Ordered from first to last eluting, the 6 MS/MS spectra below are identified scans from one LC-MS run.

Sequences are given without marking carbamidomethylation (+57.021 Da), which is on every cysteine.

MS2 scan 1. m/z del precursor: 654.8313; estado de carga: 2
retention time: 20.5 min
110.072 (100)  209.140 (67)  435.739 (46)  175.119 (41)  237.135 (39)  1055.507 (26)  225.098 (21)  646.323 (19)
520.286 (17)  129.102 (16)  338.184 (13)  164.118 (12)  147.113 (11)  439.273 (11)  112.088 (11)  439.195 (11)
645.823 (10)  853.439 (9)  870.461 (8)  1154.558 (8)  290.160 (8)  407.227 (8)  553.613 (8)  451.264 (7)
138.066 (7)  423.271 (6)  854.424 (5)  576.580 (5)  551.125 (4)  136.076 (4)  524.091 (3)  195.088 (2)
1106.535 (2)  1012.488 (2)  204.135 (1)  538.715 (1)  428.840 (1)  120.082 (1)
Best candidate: HVSDGHRPTFR - 99%
Molecular formula: C56H85N21O16; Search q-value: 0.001
Peak labels: 110.07 [immonium H], 209.14 [a(2)], 435.74 [y(7)²⁺], 175.12 [y(1)], 237.14 [b(2)], 1055.51 [y(9)-NH3], 646.32 [precursor-NH3²⁺], 520.29 [y(4)], 112.09 [immonium R-NH3], 439.20 [b(4)], 645.82 [precursor-H2O²⁺], 853.44 [y(7)-NH3], 407.23 [y(6)²⁺], 195.09 [int GH], 120.08 [immonium F]

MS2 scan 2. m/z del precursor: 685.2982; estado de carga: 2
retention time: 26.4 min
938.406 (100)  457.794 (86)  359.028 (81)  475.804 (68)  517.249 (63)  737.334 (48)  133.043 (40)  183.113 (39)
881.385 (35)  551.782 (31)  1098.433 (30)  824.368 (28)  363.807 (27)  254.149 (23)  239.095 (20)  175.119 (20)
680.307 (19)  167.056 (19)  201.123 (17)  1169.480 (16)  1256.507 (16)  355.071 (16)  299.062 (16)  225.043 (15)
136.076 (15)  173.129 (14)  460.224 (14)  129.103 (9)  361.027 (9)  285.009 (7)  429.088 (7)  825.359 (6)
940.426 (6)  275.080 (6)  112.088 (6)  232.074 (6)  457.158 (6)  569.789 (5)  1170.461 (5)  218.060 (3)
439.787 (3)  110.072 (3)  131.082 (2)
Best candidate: ISACGGSGYGGGGGGR - 99%
Molecular formula: C53H84N20O21S; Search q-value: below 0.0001
Peak labels: 938.41 [y(12)], 517.25 [y(7)], 737.33 [y(9)], 133.04 [immonium C(cam)], 183.11 [b(2)-H2O], 881.39 [y(11)], 1098.43 [y(13)], 824.37 [y(10)], 254.15 [b(3)-H2O], 175.12 [y(1)], 680.31 [y(8)], 201.12 [b(2)], 1169.48 [y(14)], 1256.51 [y(15)], 136.08 [immonium Y], 173.13 [a(2)], 460.22 [y(6)], 275.08 [int CGG], 112.09 [immonium R-NH3], 232.07 [int AC], 218.06 [int CG]

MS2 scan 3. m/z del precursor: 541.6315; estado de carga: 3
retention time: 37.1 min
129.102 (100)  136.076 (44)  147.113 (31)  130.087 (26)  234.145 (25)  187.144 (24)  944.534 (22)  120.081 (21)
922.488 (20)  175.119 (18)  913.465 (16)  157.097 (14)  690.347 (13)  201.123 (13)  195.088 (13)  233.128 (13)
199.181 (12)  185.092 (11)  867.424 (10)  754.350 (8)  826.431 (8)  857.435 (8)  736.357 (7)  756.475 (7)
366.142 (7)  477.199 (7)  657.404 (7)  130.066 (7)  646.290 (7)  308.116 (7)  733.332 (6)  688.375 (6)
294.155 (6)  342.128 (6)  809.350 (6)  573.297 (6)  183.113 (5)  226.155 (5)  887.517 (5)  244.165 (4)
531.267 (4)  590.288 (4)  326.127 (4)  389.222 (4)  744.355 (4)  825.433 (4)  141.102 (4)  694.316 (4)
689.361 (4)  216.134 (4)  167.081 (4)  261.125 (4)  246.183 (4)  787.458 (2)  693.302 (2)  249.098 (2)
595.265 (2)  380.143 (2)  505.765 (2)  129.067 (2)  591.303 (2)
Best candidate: KPSPYKPSEYLVSK - 99%
Molecular formula: C76H119N17O22; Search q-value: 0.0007
Peak labels: 129.10 [y(1)-H2O], 136.08 [immonium Y], 147.11 [y(1)], 130.09 [y(1)-NH3], 234.15 [y(2)], 922.49 [y(8)], 157.10 [b(3)²⁺], 477.20 [int PSEY], 226.16 [b(2)], 389.22 [int PYK], 825.43 [y(7)], 216.13 [y(2)-H2O], 380.14 [int SEY]

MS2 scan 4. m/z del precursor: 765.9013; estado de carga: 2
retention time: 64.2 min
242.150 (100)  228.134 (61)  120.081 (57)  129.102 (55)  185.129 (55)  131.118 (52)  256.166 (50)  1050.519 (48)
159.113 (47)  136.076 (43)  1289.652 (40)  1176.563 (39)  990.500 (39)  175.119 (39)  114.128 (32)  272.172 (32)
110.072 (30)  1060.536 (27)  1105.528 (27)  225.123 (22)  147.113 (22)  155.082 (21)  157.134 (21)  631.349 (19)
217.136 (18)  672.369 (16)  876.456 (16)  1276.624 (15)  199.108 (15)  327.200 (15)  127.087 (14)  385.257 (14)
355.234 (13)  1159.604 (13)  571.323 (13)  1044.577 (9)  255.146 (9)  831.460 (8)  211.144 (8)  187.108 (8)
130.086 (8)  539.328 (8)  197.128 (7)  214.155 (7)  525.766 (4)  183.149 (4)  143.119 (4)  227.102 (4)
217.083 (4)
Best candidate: LQLADNGFTGELPR - 99%
Molecular formula: C67H107N19O22; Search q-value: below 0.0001
Peak labels: 242.15 [b(2)], 120.08 [immonium F], 1289.65 [y(12)], 1176.56 [y(11)], 990.50 [y(9)], 175.12 [y(1)], 272.17 [y(2)], 1105.53 [y(10)], 225.12 [b(2)-NH3], 672.37 [y(6)], 876.46 [y(8)], 385.26 [y(3)], 355.23 [b(3)], 571.32 [y(5)], 255.15 [y(2)-NH3], 214.16 [a(2)]
Likely also present: IAALVNDTVGTLAGGR [z=2] - 185.13 [b(2)], 256.17 [b(3)], 631.35 [y(7)], 1060.54 [y(11)], 1159.60 [y(12)]

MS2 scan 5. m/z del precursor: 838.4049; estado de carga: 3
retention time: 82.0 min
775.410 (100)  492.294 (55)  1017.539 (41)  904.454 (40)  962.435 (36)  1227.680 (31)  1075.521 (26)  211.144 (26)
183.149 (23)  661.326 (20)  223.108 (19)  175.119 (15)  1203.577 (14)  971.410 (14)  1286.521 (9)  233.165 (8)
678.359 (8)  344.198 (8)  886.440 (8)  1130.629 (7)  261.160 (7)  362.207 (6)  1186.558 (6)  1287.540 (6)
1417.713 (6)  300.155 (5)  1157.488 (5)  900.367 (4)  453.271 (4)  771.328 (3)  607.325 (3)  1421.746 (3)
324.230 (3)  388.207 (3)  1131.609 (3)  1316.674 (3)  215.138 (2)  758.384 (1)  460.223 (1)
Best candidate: SYNDKYEAWEPLIEPADGFLR - 99%
Molecular formula: C116H165N27O36; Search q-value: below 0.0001
Peak labels: 775.41 [y(7)], 492.29 [y(4)], 1017.54 [y(9)], 904.45 [y(8)], 1227.68 [y(11)], 211.14 [int PL], 183.15 [int PL-CO], 661.33 [y(6)-NH3], 223.11 [a(2)], 175.12 [y(1)], 971.41 [b(8)], 1286.52 [b(10)], 233.17 [int FL-CO], 678.36 [y(6)], 886.44 [y(8)-H2O], 1130.63 [y(10)], 261.16 [int FL], 1157.49 [b(9)], 900.37 [b(7)], 453.27 [int EPLI], 771.33 [b(6)], 607.33 [y(5)], 324.23 [int PLI], 388.21 [y(7)²⁺], 758.38 [y(7)-NH3]

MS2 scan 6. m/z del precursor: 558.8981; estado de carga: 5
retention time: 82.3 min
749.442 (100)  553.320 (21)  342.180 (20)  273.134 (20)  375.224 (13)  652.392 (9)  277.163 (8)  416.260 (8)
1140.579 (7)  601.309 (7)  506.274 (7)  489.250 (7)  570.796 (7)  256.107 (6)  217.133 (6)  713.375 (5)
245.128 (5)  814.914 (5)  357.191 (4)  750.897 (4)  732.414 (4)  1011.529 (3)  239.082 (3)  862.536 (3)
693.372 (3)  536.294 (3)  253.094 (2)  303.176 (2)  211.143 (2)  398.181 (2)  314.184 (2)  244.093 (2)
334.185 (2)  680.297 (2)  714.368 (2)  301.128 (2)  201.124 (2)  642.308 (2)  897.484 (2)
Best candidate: NWPPFFPLIHHDIANEIPVHLQR - 90%
Molecular formula: C133H192N36O31; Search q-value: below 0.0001
Peak labels: 749.44 [y(6)], 553.32 [y(4)], 342.18 [int PPF], 273.13 [a(2)], 375.22 [y(6)²⁺], 652.39 [y(5)], 277.16 [y(4)²⁺], 416.26 [y(3)], 489.25 [int PPFF], 217.13 [int PF-CO], 713.38 [int PLIHHD], 245.13 [int PF], 732.41 [y(6)-NH3], 862.54 [y(7)], 536.29 [y(4)-NH3], 253.09 [int HD], 303.18 [y(2)], 211.14 [int PL], 398.18 [b(3)], 244.09 [int NE], 334.19 [int PVH], 301.13 [b(2)], 642.31 [b(5)]

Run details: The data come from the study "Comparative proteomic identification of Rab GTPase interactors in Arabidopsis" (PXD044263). The sample originates from Arabidopsis thaliana. Digestion was done with trypsin. Tandem mass spectra were obtained on Q Exactive.